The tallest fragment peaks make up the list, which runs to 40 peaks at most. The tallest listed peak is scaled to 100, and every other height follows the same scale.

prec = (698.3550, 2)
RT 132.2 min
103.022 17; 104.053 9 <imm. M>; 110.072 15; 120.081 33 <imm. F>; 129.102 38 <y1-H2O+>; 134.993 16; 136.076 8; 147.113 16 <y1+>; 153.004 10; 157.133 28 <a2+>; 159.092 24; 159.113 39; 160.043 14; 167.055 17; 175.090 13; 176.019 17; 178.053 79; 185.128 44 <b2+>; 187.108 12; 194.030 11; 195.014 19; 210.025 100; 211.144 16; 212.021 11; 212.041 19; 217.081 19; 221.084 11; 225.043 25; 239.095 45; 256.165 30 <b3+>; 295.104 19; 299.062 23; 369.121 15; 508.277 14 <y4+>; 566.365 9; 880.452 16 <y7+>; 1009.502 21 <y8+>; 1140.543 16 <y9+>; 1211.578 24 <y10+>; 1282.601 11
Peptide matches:
1) IAAMEC(cam)LVDFVK, almost certain
Mods: carbamidomethylation on C6; Formula: C62H102N14O18S2; Precursor error: +1.2 ppm; Matched intensity: 31%; Protein's organism: Drosophila melanogaster

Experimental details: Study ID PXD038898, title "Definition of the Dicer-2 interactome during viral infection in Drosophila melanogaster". The sample originates from Drosophila melanogaster. The study maps in vivo protein partners of Dicer-2 in adult fruit flies by anti-GFP immunoprecipitation and mass spectrometry. Dicer-2 null flies complemented with wild-type, helicase-mutant or RNase III-mutant GFP::Dicer-2 were compared with control lines (wild-type and GFP-expressing) after mock (TRIS) or Drosophila C virus injection, in triplicate. The sample: material: whole adult flies; extract: anti-GFP immunoprecipitate. The digest was prepared with trypsin. The instrument was Q Exactive.